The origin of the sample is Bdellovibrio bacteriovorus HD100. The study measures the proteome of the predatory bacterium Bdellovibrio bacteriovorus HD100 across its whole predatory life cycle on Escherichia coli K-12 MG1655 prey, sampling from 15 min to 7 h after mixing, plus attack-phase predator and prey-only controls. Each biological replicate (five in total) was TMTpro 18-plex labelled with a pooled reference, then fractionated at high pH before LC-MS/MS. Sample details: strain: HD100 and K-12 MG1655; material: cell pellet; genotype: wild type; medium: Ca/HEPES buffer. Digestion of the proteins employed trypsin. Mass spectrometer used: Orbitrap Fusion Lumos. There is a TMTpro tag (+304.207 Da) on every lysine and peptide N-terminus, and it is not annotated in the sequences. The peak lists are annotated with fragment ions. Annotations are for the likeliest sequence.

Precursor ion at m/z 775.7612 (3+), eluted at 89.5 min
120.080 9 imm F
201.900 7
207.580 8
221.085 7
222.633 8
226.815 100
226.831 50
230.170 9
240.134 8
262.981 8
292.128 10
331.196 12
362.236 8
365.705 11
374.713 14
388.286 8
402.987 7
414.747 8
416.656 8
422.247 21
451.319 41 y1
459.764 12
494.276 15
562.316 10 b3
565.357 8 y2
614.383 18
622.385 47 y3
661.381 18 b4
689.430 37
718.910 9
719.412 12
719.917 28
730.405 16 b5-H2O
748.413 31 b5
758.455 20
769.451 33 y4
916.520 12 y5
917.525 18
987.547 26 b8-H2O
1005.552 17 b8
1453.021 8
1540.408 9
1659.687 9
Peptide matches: {"EAGVSIGSLYQFFGNK": "99%"}
Molecular formula: C95[13C]14H167N21[15N]4O30 | Theoretical neutral mass: 2324.2662 Da | Matched intensity: 35% | Backbone bonds with an ion: 9 of 15 | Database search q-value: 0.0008 | Source protein: Transcriptional regulator (Bd3242, Q6MIC2)